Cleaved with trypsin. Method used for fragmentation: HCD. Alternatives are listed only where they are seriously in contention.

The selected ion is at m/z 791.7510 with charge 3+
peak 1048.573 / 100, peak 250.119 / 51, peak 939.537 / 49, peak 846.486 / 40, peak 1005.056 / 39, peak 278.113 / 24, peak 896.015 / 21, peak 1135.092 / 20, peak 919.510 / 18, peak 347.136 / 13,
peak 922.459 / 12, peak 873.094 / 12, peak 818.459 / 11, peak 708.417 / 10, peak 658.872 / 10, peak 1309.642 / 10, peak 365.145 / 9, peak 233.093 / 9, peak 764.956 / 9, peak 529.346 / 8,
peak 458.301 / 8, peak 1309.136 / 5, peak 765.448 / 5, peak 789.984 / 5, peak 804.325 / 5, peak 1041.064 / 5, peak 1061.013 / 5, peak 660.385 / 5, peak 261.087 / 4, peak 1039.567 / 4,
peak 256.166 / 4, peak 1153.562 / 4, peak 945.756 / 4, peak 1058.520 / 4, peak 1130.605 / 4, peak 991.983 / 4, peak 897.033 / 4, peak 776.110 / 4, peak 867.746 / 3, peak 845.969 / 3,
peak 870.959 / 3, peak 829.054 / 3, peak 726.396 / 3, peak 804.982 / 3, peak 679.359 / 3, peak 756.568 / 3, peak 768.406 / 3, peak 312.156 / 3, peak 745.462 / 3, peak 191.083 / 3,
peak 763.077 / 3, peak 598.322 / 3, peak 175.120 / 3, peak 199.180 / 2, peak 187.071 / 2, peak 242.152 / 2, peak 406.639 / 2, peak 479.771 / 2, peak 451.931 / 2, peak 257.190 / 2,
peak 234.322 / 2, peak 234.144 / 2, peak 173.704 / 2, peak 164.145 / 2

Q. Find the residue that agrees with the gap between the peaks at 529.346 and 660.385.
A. Peak-to-peak difference 131.039; matches methionine (M), residue mass 131.040.

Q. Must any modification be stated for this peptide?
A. Nope.

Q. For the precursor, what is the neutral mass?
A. 2372.231 Da [(m/z − 1.00728) × 3].

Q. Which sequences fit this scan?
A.
* NYSMSVYLVRQLTSAMLLQR: 0.99

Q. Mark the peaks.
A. 1048.573 [y18++], 250.119 [a2], 939.537 [y16++], 846.486 [y14++], 1005.056 [y17++], 278.113 [b2], 896.015 [y15++], 919.510 [y8], 347.136 [b3-H2O], 818.459 [y7], 708.417 [y12++], 658.872 [y11++], 365.145 [b3], 764.956 [y13++], 529.346 [y4], 660.385 [y5], 261.087 [b2-NH3], 1039.567 [y18-H2O++], 175.120 [y1], 242.152 [internal QL]

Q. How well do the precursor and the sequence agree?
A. The theoretical value, m/z 791.7521, yields a relative error of -1.4 ppm.